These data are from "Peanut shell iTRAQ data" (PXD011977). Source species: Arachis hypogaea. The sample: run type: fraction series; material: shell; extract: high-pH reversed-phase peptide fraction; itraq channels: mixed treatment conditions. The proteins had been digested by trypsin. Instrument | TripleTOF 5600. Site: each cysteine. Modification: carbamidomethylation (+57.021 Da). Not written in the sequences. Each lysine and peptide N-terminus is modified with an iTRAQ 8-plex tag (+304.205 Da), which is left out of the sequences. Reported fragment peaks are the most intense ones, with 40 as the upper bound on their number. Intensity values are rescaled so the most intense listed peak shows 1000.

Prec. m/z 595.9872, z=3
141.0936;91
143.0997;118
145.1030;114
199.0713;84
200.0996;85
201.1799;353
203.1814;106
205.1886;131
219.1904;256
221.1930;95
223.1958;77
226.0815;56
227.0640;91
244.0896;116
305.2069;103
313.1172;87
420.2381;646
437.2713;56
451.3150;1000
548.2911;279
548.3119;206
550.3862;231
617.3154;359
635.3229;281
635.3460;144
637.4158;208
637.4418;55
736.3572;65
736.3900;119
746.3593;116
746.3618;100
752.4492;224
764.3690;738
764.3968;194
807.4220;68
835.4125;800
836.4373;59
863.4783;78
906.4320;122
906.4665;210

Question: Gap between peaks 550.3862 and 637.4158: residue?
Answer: The residue mass of serine (S) is 87.0320, which matches the gap of 87.0296.

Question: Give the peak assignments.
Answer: 244.0896 is int QD, 420.2381 is b1, 451.3150 is y1, 548.2911 is b2, 550.3862 is y2, 617.3154 is b3-H2O, 635.3229 is b3, 637.4158 is y3, 746.3618 is b4-H2O, 752.4492 is y4, 764.3690 is b4, 835.4125 is b5, 863.4783 is y5-NH3, 906.4320 is b6

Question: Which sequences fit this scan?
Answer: DQSEAAQDSVK - 99%

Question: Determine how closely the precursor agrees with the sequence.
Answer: Error in ppm: +1.8 (calculated m/z 595.9861).

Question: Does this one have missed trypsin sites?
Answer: None were missed.